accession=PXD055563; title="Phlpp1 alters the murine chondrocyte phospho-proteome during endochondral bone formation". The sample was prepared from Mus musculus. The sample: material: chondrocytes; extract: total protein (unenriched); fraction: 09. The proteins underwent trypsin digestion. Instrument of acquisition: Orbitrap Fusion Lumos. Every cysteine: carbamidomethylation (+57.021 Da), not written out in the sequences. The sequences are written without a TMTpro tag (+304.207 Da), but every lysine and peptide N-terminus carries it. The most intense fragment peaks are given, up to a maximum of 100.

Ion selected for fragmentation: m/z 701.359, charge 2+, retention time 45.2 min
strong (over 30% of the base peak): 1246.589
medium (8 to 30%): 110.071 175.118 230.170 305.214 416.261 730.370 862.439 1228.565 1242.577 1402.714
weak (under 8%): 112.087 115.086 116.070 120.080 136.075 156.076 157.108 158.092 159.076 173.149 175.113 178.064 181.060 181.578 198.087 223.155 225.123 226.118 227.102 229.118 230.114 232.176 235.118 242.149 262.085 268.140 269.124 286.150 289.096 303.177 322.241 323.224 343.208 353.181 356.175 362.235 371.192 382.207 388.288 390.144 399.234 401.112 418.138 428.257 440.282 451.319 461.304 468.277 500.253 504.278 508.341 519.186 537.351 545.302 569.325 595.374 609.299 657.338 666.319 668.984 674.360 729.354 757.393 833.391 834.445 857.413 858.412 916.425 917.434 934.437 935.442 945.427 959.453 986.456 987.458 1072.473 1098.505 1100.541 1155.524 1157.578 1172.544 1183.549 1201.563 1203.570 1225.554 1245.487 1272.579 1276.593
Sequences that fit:
1. YTCQELQR [very high]
Mods: only the fixed ones
Molecular formula: C53[13C]7H97N15[15N]2O19S
Calculated monoisotopic mass: 1400.7043 Da
Explained intensity: 20%
Backbone bonds with an ion: 7 of 7
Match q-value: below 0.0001
Precursor neutral mass: 1400.703 Da
Peak assignments:
mz,ion
112.087,imm. R-NH3
136.075,imm. Y
157.108,y1-H2O
158.092,y1-NH3
175.118,y1
286.150,y2-NH3
303.177,y2
305.214,tag ion
399.234,y3-NH3
416.261,y3
440.282,a1
468.277,b1
545.302,y4
569.325,b2
729.354,b3
833.391,y6
857.413,b4
916.425,y7-H2O
917.434,y7-H2O+i
934.437,y7
986.456,b5